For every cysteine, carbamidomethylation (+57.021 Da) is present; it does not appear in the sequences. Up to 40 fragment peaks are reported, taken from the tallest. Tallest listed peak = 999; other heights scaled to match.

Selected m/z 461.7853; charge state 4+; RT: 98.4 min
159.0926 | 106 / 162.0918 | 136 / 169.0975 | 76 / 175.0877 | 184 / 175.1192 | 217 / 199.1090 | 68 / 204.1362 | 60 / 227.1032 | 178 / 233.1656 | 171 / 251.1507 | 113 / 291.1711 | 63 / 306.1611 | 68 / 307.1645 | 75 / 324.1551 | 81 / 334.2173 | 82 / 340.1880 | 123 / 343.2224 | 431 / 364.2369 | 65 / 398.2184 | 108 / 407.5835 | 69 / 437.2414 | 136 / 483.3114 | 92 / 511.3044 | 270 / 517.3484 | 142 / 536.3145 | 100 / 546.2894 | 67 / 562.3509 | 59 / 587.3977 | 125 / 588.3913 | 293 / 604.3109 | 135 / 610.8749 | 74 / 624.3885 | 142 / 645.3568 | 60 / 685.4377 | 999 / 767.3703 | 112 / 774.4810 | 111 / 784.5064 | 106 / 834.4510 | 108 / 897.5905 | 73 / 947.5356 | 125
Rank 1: IFLHLPPEIVPATLKR, 0.99
Mods: none | Chemical formula: C89H146N22O20 | Calculated mass: 1843.1084 Da | Precursor error: +2.0 ppm | Explained intensity: 74% | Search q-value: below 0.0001 | Taxon: Bombyx mori | Order taken from the database: I1-H4, P7-E8, T13-K15
Identified fragments: 169.10 = int. PA; 175.12 = y1; 199.11 = int. PE-CO; 227.10 = int. PE; 233.17 = a2; 251.15 = int. LH; 324.16 = int. PPE; 334.22 = y6-H2O^2; 340.19 = int. PEI; 343.22 = y6^2; 364.24 = int. LHL; 398.22 = int. FLH; 407.58 = y11^3; 437.24 = int. LPPE; 483.31 = a4; 511.30 = b4; 517.35 = y4; 562.35 = y10^2; 588.39 = y5; 610.87 = y11^2; 624.39 = b5; 685.44 = y6; 784.51 = y7; 897.59 = y8; 947.54 = b8

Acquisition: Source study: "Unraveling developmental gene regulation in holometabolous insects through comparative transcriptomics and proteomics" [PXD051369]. Sampled organism(s): Bombyx mori. Experimental condition: material: whole animal; time: pupa, day 3 post-pupation; stage: pupa. Protease used: trypsin. Instrument: Orbitrap Exploris 480, HCD.